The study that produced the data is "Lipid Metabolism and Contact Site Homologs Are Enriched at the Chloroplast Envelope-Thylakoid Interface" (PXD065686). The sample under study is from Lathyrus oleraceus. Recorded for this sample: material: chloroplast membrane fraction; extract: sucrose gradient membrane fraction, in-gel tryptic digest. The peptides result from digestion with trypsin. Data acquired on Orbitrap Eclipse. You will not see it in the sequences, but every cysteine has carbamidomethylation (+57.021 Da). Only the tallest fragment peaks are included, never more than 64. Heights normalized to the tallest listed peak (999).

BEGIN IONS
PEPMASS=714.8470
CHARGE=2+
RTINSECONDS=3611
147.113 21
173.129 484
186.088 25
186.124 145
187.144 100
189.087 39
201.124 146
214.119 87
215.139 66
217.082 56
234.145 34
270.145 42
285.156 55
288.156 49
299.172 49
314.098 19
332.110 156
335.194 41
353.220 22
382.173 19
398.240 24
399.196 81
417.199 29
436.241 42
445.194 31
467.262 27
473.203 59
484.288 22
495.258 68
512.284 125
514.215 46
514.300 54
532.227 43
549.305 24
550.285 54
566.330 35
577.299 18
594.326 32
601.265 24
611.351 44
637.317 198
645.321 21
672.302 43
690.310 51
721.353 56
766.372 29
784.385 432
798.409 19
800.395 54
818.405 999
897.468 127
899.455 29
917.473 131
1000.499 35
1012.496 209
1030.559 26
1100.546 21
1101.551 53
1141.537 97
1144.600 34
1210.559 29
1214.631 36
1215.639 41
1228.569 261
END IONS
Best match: SLSEDIFSNTTSK (99%)
Modified residues: none | Formula: C60H97N15O25 | Calculated mass: 1427.6780 Da | Intensity explained: 49% | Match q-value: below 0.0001 | Source protein: Uncharacterized protein (KIW84_015369, A0A9D5BQC6) | Protein positions: 155-167 | Organism: Pisum sativum | Neutral mass: 1427.679 Da | Residues the ladder does not order: S1-L2
Peak labels: 147.113 -> y1, 173.129 -> a2, 189.087 -> int TS, 201.124 -> b2, 217.082 -> int SE, 234.145 -> y2, 270.145 -> b3-H2O, 288.156 -> b3, 314.098 -> int SED-H2O, 332.110 -> int SED, 335.194 -> y3, 417.199 -> b4, 436.241 -> y4, 445.194 -> int LSED, 514.215 -> b5-H2O, 532.227 -> b5, 550.285 -> y5, 637.317 -> y6, 766.372 -> y7-H2O, 784.385 -> y7, 897.468 -> y8, 1012.496 -> y9, 1141.537 -> y10, 1210.559 -> y11-H2O, 1228.569 -> y11
Probably mixed in: NVANLVPPYDQAK (2+), giving 214.119 -> b2, 285.156 -> b3, 512.284 -> b5, 611.351 -> b6, 721.353 -> y6, 818.405 -> y7, 917.473 -> y8, 1030.559 -> y9, 1144.600 -> y10, 1215.639 -> y11